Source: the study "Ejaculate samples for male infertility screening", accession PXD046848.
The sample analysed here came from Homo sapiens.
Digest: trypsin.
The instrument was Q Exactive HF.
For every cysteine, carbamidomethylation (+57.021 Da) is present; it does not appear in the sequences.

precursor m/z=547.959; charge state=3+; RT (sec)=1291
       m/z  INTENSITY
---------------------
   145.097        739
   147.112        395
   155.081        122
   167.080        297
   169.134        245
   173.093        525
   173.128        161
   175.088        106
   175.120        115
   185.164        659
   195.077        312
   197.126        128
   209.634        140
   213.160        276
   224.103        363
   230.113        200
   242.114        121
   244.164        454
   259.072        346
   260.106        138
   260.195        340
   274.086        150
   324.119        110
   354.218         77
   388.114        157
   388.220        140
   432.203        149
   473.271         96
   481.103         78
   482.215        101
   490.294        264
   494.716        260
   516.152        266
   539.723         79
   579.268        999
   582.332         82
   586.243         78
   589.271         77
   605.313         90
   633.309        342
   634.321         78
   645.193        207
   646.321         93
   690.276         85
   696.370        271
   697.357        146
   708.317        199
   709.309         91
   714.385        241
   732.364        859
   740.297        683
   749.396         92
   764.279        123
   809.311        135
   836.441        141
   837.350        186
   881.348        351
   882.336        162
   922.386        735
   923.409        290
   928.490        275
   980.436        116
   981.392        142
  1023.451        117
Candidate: VLTQASNPVVCTQPK (confidence 0.99)
Modified residues: only the fixed ones
Cleavages seen: 7 of 14
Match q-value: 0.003
Protein's organism: Homo sapiens
Observed mass: 1640.855 Da
Order not shown by the fragments: V1-L2, T3-N7, P8-V9, T12-Q13
Ions assigned:
y1: 147.11
a2: 185.16
b2: 213.16
y2: 244.16
y4: 473.27
b6-H2O: 582.33
y5: 633.31
b7-H2O: 696.37
b7-NH3: 697.36
b7: 714.39
y6: 732.36
y8: 928.49